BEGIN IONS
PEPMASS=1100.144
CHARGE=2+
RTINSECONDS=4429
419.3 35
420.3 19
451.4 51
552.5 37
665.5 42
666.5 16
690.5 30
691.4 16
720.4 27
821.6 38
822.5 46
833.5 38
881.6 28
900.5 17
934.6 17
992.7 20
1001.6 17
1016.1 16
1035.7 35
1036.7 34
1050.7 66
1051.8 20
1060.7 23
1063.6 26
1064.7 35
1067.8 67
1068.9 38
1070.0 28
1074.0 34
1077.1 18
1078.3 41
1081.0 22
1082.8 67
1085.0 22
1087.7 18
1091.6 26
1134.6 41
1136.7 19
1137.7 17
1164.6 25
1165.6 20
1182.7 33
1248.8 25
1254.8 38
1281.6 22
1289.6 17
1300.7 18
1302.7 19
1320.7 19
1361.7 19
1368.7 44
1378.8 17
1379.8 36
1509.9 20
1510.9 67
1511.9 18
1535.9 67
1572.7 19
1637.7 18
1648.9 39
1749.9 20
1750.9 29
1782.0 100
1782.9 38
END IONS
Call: [TMTpro]-NPSSPLYTTLGVITK[TMTpro]
Probability: 99%
Modifications: a TMTpro tag on the N-terminus and a TMTpro tag on K15; Molecular formula: C88[13C]14H169N19[15N]4O29; Monoisotopic mass: 2198.2808 Da; Backbone bonds with an ion: 10 of 14; Protein: Ribosome biogenesis protein NSA2 homolog (NSA2, O95478); Location: 202-216; Observed mass: 2198.273 Da; Order taken from the database: P2-S4, P5-L6, G11-V12
Fragment matches:
m/z 419.3: b1
m/z 451.4: y1
m/z 552.5: y2
m/z 665.5: y3
m/z 666.5: y3 M+1
m/z 690.5: b4
m/z 691.4: b4 M+1
m/z 821.6: y5
m/z 900.5: b6
m/z 934.6: y6
m/z 1035.7: y7
m/z 1063.6: b7
m/z 1136.7: y8
m/z 1137.7: y8 M+1
m/z 1164.6: b8
m/z 1165.6: b8 M+1
m/z 1248.8: b9-17
m/z 1361.7: b10-17
m/z 1378.8: b10
m/z 1509.9: y11

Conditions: Species sampled: Homo sapiens. Recorded for this sample: strain: HEK293T; material: cultured cells; extract: AHA-labelled newly synthesized proteins, streptavidin enrichment. Peptides were generated by digestion with trypsin. The peptide ions were fragmented by CID; the mass spectrometer was Orbitrap Fusion Lumos. Low-resolution MS/MS; allow 0.5 m/z on fragment masses.